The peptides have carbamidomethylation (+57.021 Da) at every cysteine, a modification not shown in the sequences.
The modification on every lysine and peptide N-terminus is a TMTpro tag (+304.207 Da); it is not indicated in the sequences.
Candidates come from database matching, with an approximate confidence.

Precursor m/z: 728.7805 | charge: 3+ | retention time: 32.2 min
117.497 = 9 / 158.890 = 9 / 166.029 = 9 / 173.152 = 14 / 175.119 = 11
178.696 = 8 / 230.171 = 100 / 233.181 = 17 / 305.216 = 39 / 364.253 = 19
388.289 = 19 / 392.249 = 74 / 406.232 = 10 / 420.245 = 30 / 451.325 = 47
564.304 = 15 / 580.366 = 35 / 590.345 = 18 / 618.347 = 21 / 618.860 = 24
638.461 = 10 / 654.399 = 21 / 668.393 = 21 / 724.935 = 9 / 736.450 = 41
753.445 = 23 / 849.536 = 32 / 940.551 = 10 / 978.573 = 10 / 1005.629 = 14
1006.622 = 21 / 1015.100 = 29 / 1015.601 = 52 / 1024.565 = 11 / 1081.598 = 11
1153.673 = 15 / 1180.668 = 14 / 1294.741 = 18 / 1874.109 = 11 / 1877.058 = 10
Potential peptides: {"SPEKEGVLGVEK": "good, 90%"}
Precursor error: +9.8 ppm | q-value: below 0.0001 | Measured neutral mass: 2183.320 Da | Residues whose order the peaks leave open: P2-E3, K4-E5
Assigned peaks: tag ion (305.216), a1 (364.253), b1 (392.249), y1 (451.325), y2 (580.366), b5(2+) (590.345), b3 (618.347), b6(2+) (618.860), b7(2+) (668.393), b8(2+) (724.935), y4 (736.450), b9(2+) (753.445), y5 (849.536), y7 (1005.629)

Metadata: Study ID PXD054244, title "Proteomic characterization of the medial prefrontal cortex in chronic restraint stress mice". Sample: Mus musculus. Experimental condition: material: medial prefrontal cortex. Proteins were cut into peptides with trypsin. MS instrument: Orbitrap Fusion Lumos.